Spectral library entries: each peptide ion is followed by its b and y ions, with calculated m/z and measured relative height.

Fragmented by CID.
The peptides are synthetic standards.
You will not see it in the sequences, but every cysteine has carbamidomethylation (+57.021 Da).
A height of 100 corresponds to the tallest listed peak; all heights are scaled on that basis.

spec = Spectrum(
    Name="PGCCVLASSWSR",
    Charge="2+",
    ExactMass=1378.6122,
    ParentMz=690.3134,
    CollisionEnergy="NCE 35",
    moz=[262.151,315.112,347.169,448.230,453.246,475.143,533.261,535.262,574.211,613.276,622.294,641.787,693.331,758.332,806.416,845.364,905.484,932.396,1065.515,1118.476,1205.508,1225.545,1282.567],
    intensity=[6,19,13,11,1,11,2,30,27,11,62,4,9,23,100,8,34,3,27,2,4,5,11],
    ion=["y2","b3","y6^2","y3","y8^2","b4","y9^2","y4","b5","y10^2","y5","y11^2","y6","b7","y7","b8","y8","b9","y9","b10","b11","y10","y11"]
)

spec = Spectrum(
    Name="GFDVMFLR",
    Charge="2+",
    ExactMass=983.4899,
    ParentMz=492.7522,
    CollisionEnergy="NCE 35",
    moz=[175.119,205.097,288.203,320.124,333.194,419.193,435.271,464.241,550.233,566.312,665.380,697.301,780.407,810.385,927.476],
    intensity=[9,24,17,32,1,57,58,10,38,100,33,13,74,19,1],
    ion=["y1","b2","y2","b3","y5^2","b4","y3","y7^2","b5","y4","y5","b6","y6","b7","y7"]
)

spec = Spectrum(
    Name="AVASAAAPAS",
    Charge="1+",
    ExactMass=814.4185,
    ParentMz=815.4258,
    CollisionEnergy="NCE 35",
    moz=[242.150,274.140,329.182,345.177,400.219,416.214,471.256,487.251,542.293,574.283,639.346,645.320,710.383,744.389],
    intensity=[1,4,1,7,3,2,16,1,100,3,4,7,18,1],
    ion=["b3","y3","b4","y4","b5","y5","b6","y6","b7","y7","b8","y8","b9","y9"]
)